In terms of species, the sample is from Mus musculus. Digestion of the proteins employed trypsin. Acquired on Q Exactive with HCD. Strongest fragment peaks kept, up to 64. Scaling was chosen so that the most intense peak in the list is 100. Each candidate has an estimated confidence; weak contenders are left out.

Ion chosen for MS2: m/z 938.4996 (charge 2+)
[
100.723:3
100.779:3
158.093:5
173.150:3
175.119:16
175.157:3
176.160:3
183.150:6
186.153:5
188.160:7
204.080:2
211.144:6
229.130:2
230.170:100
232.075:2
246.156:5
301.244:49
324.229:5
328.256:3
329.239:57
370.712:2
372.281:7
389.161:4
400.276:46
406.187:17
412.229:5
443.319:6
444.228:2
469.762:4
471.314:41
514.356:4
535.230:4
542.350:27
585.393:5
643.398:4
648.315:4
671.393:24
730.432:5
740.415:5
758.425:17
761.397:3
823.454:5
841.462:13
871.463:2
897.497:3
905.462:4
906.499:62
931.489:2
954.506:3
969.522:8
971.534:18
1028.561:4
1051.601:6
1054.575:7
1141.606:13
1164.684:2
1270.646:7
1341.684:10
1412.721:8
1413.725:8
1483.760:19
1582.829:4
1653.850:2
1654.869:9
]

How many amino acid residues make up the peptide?
Residues: 15.

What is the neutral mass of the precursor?
Evaluating 2 × (m/z − 1.00728) gives 1874.985 Da.

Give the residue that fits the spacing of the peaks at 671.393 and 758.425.
The difference is 87.032, which corresponds to serine (S), residue mass 87.032.

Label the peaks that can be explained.
y1-NH3 at 158.09; y1 at 175.12; int. PL-CO at 183.15; int. C[Carbamidomethyl]A-CO at 204.08; int. PL at 211.14; y2-NH3 at 229.13; intact tag at 230.17; int. C[Carbamidomethyl]A at 232.08; y2 at 246.16; a1 at 301.24; int. PLL at 324.23; b1 at 329.24; a2 at 372.28; y3-NH3 at 389.16; b2 at 400.28; y3 at 406.19; a3 at 443.32; b3 at 471.31; a4 at 514.36; y4 at 535.23; b4 at 542.35; a5 at 643.40; y5 at 648.32; b5 at 671.39; a6 at 730.43; b6-H2O at 740.42; b6 at 758.43; y6 at 761.40; b7-CH4SO at 841.46; b7 at 905.46; precursor-CH4SO++ at 906.50; y8-NH3 at 954.51; y8 at 971.53; b9-CH4SO at 1051.60; y9-CH4SO at 1054.58; y10-CH4SO at 1141.61; b10-CH4SO at 1164.68; y11-CH4SO at 1270.65; y12-CH4SO at 1341.68; y13-CH4SO at 1412.72; y13-CH4SO M+1 at 1413.73; y14-CH4SO at 1483.76

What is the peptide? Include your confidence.
[TMT6plex]-VAAAESM[Oxidation]PLLLEC[Carbamidomethyl]AR (almost certain)

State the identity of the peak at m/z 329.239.
m/z 329.239 is due to b1, that is, the first residue (V), charge 1+.

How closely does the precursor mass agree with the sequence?
That is an error of +2.6 ppm, since the calculated m/z is 938.4971.

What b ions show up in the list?
b1, b2, b3, b4, b5, b6 and b7.

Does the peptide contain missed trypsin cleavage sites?
None.